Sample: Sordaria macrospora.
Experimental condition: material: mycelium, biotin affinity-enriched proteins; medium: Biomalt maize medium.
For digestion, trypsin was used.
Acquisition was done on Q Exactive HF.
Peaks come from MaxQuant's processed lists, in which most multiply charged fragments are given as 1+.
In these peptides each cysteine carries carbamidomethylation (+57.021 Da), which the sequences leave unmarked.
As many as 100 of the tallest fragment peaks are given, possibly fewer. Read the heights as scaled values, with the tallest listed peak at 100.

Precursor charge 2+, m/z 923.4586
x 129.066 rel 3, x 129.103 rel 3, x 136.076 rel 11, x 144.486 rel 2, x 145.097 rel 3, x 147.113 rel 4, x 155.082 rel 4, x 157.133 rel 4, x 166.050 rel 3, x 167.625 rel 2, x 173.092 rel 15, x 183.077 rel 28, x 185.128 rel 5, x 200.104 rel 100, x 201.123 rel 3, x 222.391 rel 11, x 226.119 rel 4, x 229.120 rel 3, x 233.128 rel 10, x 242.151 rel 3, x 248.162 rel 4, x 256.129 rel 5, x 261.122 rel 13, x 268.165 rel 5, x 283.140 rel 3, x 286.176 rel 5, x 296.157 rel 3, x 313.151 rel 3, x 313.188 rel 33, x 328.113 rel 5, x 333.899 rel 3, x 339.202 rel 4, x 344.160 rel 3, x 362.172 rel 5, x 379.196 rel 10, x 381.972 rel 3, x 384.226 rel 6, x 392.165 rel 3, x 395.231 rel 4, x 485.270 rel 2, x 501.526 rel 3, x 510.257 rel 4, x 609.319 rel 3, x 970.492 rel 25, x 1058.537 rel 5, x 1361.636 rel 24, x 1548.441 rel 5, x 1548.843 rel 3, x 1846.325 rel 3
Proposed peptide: AQLATPYMPTYVDFTK 99%
Mods: none
Calculated monoisotopic mass: 1844.9019 Da
Mass error: +0.4 ppm
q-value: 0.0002
Protein's organism: Sordaria macrospora
Precursor neutral mass: 1844.903 Da
Order not fixed by the main ion series: A1-Q2, P6-M8, P9-Y11
Fragment ions:
| m/z | ion |
|---|---|
| 147.113 | y1+ |
| 248.162 | y2+ |
| 395.231 | y3+ |
| 510.257 | y4+ |
| 609.319 | y5+ |
| 970.492 | y8+ |
| 1361.636 | y11+ |
| 200.104 | b2+ |
| 313.188 | b3+ |
| 384.226 | b4+ |
| 485.270 | b5+ |
| 129.103 | y1-H2O+ |
| 183.077 | b2-NH3+ |
| 296.157 | b3-NH3+ |
| 145.097 | internal-AT-CO |
| 155.082 | internal-AT-H2O |
| 157.133 | internal-LA-CO |
| 173.092 | internal-AT |
| 185.128 | internal-LA |
| 233.128 | internal-PY-CO |
| 242.151 | internal-QL |
| 261.122 | internal-PY |
| 268.165 | internal-LAT-H2O |
| 286.176 | internal-LAT |
| 344.160 | internal-TPY-H2O |
| 362.172 | internal-TPY |
| 392.165 | internal-PYM |
| 136.076 | Y immonium |